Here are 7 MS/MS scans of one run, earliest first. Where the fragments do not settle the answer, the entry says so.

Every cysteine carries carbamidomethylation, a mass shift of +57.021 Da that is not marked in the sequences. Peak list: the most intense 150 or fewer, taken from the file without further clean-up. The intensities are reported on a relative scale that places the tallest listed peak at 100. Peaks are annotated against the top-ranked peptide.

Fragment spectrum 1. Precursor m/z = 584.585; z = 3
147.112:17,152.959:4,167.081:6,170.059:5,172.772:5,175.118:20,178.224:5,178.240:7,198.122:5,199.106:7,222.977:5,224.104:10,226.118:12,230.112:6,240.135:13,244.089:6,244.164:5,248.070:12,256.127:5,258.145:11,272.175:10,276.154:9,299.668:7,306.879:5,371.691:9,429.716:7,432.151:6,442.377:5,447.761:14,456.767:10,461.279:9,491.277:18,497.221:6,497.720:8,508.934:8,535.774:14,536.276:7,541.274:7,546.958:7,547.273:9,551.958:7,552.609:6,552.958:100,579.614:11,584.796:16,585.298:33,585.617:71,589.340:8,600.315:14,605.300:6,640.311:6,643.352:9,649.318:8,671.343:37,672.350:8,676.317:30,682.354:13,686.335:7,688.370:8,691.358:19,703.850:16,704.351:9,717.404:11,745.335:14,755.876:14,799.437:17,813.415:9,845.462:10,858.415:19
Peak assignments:
y1 175.118
y12-H3PO4²⁺ 703.850
y9-NH3²⁺ 535.774
b2 248.070
y6 717.404
y7 845.462
y12-H3PO4²⁺+i 704.351
y4 461.279
y5 589.340
y9-NH3²⁺+i 536.276
Best match: SCSS[Phospho]YELQQQGTKR
Match probability: 45%
Runners-up: SCS[Phospho]SYELQQQGTKR (45%)

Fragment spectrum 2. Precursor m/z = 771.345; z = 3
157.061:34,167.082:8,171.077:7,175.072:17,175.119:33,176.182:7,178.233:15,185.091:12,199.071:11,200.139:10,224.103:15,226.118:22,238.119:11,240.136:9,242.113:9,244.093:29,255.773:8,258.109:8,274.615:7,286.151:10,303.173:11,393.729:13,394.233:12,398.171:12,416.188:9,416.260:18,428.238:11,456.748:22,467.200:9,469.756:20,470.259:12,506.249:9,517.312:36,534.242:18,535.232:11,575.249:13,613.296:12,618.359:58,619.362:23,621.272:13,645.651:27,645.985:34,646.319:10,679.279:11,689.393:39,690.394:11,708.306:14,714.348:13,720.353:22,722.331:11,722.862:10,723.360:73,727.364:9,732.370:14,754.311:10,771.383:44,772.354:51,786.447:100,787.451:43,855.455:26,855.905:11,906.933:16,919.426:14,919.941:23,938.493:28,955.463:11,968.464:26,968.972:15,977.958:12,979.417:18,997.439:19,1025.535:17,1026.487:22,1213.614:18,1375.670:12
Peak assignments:
y7 786.447
y5 618.359
y7+i 787.451
y6 689.393
y4 517.312
b2-H2O 157.061
y1 175.119
b3-H2O 244.093
y8-H3PO4 855.455
y5+i 619.362
internal PGA 226.118
y3 416.260
b2 175.072
internal SPG-H2O 224.103
y7²⁺ 393.729
y7²⁺+i 394.233
b10²⁺ 398.171
y6+i 690.394
y8-H3PO4²⁺ 428.238
y2 303.173
y2-NH3 286.151
internal SPG 242.113
Best match: SSSPGAGGGHSTSTSTS[Phospho]PATTLQR
Match probability: 80%

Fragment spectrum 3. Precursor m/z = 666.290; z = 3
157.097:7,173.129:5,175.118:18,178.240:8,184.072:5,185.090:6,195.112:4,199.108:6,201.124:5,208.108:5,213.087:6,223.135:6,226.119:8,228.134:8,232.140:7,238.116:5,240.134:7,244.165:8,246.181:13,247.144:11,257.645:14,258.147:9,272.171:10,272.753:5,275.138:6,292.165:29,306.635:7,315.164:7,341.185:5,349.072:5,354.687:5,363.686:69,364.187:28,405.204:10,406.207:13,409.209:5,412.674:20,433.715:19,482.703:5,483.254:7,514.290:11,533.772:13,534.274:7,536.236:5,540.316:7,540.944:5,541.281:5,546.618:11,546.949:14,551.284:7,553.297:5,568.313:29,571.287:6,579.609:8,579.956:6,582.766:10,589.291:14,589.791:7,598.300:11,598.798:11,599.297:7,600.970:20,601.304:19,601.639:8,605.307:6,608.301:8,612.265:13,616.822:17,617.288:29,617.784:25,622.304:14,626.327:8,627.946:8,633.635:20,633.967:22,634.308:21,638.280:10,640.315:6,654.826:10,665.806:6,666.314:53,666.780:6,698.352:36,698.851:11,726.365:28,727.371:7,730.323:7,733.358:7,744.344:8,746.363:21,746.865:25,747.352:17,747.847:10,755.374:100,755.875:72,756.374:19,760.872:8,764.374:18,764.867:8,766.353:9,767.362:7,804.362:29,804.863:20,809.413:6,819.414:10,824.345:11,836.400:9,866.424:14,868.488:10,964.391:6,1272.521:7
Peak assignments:
y7-H3PO4²⁺ 363.686
y15-H3PO4²⁺ 804.362
b2 292.165
y7-H3PO4²⁺+i 364.187
y7-H3PO4 726.365
p-H3PO4³⁺+i 633.967
p-H3PO4³⁺ 633.635
y7²⁺ 412.674
y15-H3PO4²⁺+i 804.863
y1 175.118
y14-H3PO4²⁺ 747.352
b5-NH3 589.291
y5-H3PO4²⁺ 257.645
y5 612.265
b3 406.207
y7 824.345
y5-H3PO4 514.290
y11-H3PO4²⁺ 582.766
internal TVG 258.147
y6-H3PO4²⁺ 315.164
y7-H3PO4+i 727.371
y2 232.140
y5²⁺ 306.635
internal TVG-H2O 240.134
y9-H3PO4 964.391
b2-NH3 275.138
y4²⁺ 223.135
b4-H2O²⁺ 238.116
y9-H3PO4²⁺ 482.703
Best match: YKNSLETVGT[Phospho]PDS[Phospho]GRGR
Match probability: 99%
Elemental formula: C76H127N25O34P2; Calculated monoisotopic mass: 1995.8453 Da; Intensity explained: 31%; Backbone bonds with an ion: 7 of 16

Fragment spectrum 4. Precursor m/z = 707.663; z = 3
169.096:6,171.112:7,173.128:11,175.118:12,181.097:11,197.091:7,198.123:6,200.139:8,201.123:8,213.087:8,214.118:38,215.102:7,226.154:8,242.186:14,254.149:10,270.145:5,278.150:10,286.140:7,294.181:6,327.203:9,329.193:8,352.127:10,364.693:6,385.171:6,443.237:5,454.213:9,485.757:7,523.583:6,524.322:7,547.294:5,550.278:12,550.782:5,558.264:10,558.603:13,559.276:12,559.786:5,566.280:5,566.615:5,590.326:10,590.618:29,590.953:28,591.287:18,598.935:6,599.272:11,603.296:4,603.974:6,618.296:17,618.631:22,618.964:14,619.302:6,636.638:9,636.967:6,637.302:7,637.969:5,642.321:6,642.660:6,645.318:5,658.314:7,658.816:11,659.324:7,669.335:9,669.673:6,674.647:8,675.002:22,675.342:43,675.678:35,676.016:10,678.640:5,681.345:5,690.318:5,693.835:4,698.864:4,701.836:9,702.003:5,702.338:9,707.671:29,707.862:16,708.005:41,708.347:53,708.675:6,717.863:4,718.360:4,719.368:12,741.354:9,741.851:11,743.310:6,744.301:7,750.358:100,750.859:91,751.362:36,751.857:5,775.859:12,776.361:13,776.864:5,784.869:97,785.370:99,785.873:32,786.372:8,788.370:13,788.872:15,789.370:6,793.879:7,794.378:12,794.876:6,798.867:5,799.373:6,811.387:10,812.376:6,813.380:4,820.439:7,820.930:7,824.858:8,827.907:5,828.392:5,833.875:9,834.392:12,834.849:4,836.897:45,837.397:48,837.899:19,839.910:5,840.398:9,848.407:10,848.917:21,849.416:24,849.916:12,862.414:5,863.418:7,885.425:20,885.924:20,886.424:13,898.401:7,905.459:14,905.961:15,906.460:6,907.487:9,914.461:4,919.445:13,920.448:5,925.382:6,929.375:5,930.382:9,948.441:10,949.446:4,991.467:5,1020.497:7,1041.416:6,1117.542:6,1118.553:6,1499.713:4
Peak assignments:
y17²⁺+i 837.397
y17²⁺ 836.897
p-H3PO4³⁺+i 675.342
p-H3PO4³⁺+2i 675.678
y18³⁺ 590.618
y18³⁺+i 590.953
p-H3PO4³⁺ 675.002
y18²⁺ 885.425
y18²⁺+i 885.924
y17²⁺+2i 837.899
y18³⁺+2i 591.287
y16²⁺+i 788.872
y18²⁺+2i 886.424
y16²⁺ 788.370
y12-H2O²⁺+i 658.816
b3 352.127
p-H3PO4³⁺+3i 676.016
y8 948.441
b3-H3PO4 254.149
y3 454.213
y12-H2O²⁺ 658.314
b2 171.112
y16²⁺+2i 789.370
y2 294.181
y17-NH3²⁺ 828.392
y13-H2O²⁺ 693.835
y10²⁺ 603.296
y8+i 949.446
Best match: LGT[Phospho]PPGGGAAGKEHGNSVCFK
Match probability: 90%
Elemental formula: C87H138N27O31PS; Calculated monoisotopic mass: 2119.9510 Da; Intensity explained: 24%; Backbone bonds with an ion: 8 of 20

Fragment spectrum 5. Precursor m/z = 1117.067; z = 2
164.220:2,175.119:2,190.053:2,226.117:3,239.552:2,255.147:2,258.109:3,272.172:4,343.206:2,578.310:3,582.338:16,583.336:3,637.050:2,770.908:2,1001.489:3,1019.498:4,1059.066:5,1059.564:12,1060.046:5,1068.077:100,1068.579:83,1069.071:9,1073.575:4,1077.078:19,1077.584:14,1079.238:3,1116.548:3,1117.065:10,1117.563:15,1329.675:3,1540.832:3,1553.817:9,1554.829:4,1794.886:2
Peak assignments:
p-H3PO4²⁺ 1068.077
p-H3PO4²⁺+i 1068.579
y6 582.338
p²⁺+i 1117.563
p²⁺ 1117.065
b18-H3PO4 1553.817
b12 1073.575
b18-H3PO4+i 1554.829
y2 272.172
y18-H3PO4 1540.832
internal QP 226.117
y6+i 583.336
b6-NH3 578.310
y3 343.206
y1 175.119
y18-H3PO4²⁺ 770.908
y2-NH3 255.147
Best match: RAPAAQPPAAAAPSAVGS[Phospho]PAAAPR
Match probability: 80%
Runners-up: RAPAAQPPAAAAPS[Phospho]AVGSPAAAPR (10%)

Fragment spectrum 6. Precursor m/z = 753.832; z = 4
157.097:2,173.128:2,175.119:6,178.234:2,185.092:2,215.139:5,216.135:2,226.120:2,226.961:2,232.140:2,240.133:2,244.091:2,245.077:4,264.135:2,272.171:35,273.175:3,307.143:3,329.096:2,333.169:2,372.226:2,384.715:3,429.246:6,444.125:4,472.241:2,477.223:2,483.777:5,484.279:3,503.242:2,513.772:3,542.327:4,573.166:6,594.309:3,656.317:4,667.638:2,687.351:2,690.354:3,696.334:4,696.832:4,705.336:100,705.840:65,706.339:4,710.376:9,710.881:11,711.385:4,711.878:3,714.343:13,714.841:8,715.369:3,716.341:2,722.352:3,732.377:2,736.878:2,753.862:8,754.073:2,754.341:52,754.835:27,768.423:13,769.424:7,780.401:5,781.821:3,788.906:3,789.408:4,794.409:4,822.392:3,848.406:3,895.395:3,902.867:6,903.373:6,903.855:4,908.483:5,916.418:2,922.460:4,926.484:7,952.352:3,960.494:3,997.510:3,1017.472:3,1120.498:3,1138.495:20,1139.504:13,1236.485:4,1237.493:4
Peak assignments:
b6-H2O 714.343
y7 768.423
y9 926.484
y7+i 769.424
y4 429.246
b16-H3PO4²⁺+i 903.373
b16-H3PO4²⁺ 902.867
y9-H2O 908.483
y5 542.327
y7²⁺ 384.715
y10 997.510
y17-H2O²⁺ 895.395
y3 372.226
b6 732.377
b2 216.135
Best match: SKDKWSTDQEDGS[Phospho]DQDLAGTPELGPQK
Match probability: 55%
Runners-up: SKDKWST[Phospho]DQEDGSDQDLAGTPELGPQK (15%); SKDKWS[Phospho]TDQEDGSDQDLAGTPELGPQK (10%); S[Phospho]KDKWSTDQEDGSDQDLAGTPELGPQK (5%)

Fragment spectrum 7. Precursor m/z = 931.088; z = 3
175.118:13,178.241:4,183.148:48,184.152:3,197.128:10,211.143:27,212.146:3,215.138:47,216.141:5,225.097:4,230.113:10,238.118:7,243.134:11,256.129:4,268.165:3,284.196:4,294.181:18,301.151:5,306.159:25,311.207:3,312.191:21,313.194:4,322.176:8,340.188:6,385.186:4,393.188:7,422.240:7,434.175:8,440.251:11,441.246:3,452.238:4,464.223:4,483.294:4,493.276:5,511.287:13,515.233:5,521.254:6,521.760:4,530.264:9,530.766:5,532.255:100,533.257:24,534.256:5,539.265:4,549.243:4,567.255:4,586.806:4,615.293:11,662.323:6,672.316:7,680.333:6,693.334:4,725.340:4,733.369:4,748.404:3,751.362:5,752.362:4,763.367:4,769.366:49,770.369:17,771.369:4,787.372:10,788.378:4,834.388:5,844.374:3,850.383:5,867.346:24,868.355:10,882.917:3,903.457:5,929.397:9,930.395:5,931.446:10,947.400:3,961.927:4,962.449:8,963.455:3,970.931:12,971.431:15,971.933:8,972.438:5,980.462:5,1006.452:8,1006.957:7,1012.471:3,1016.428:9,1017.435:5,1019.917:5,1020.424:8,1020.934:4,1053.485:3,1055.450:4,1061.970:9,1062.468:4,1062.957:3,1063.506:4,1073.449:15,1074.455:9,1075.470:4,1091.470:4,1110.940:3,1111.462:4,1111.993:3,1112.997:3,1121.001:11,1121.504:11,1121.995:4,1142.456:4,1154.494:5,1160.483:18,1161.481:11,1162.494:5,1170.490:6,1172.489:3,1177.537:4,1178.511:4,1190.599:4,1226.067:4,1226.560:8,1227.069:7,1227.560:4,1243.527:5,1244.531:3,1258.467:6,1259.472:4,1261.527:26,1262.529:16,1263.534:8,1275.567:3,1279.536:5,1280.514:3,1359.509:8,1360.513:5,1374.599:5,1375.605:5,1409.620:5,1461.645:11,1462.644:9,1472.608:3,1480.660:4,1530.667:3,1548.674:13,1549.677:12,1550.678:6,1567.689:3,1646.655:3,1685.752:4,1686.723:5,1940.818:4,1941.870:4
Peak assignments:
y4 532.255
y7-H3PO4 769.366
internal LP-CO 183.148
a2 215.138
internal LP 211.143
y12-H3PO4 1261.527
y2 306.159
y4+i 533.257
y7 867.346
a3 312.191
y11-H3PO4 1160.483
y7-H3PO4+i 770.369
y12-H3PO4+i 1262.529
y19-H3PO4²⁺+i 971.431
y10-H3PO4 1073.449
y15-H3PO4 1548.674
internal PLTQA 511.287
y1 175.118
y19-H3PO4²⁺ 970.931
y15-H3PO4+i 1549.677
internal PLTQ 440.251
b2 243.134
y14-H3PO4 1461.645
y22-H3PO4²⁺ 1121.001
y22-H3PO4²⁺+i 1121.504
y11-H3PO4+i 1161.481
y5-H3PO4 615.293
y7+i 868.355
internal TQ 230.113
y10-H3PO4+i 1074.455
y14-H3PO4+i 1462.644
y9-H3PO4 1016.428
y8-H3PO4 929.397
y12 1359.509
y12-H3PO4+2i 1263.534
b3-H2O 322.176
y7²⁺ 434.175
y19-H3PO4²⁺+2i 971.933
y24-H3PO4²⁺+i 1226.560
y19²⁺+i 1020.424
y20-H3PO4²⁺ 1006.452
y24-H3PO4²⁺+2i 1227.069
internal PSAH 393.188
y6-H3PO4 672.316
internal APS-H2O 238.118
y20-H3PO4²⁺+i 1006.957
y15-H3PO4+2i 1550.678
y11 1258.467
b3 340.188
internal TQA 301.151
y4+2i 534.256
y9-H3PO4+i 1017.435
y13-H3PO4 1374.599
y4-NH3 515.233
y13-H3PO4+i 1375.605
a2+i 216.141
b24²⁺ 1243.527
y12+i 1360.513
y11-H3PO4+2i 1162.494
y19-H3PO4²⁺+3i 972.438
y24³⁺ 850.383
y19²⁺ 1019.917
y8-H3PO4+i 930.395
y20²⁺ 1055.450
y11+i 1259.472
a3+i 313.194
internal HS 225.097
internal PSAHSS 567.255
y7-H3PO4²⁺ 385.186
y24-H3PO4²⁺ 1226.067
y19²⁺+2i 1020.934
y7-H3PO4+2i 771.369
y16-H3PO4 1685.752
y23-H3PO4²⁺ 1177.537
internal APS 256.129
y21-NH3²⁺ 1110.940
y13 1472.608
y15 1646.655
internal LP-CO+i 184.152
internal LP+i 212.146
Best match: ELPLTQAPSAHSSITSGSCPGT[Phospho]PEMR
Match probability: 99%
Elemental formula: C112H184N33O44PS2; Calculated monoisotopic mass: 2790.2354 Da; Intensity explained: 73%; Backbone bonds with an ion: 12 of 25

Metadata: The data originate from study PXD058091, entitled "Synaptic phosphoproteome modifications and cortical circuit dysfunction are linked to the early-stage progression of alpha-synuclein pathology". Species of origin: Mus musculus. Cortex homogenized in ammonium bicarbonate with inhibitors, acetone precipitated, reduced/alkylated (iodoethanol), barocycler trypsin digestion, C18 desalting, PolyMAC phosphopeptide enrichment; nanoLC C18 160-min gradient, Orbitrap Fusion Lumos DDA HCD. Experimental condition: strain: C57; material: sensorimotor cortex homogenate; treatment: alpha-synuclein preformed fibrils; time: 3 months post-injection; extract: phosphopeptide enrichment (PolyMAC). Proteolysis: trypsin. Mass spectrometer: Orbitrap Fusion Lumos. Fragmentation method: HCD.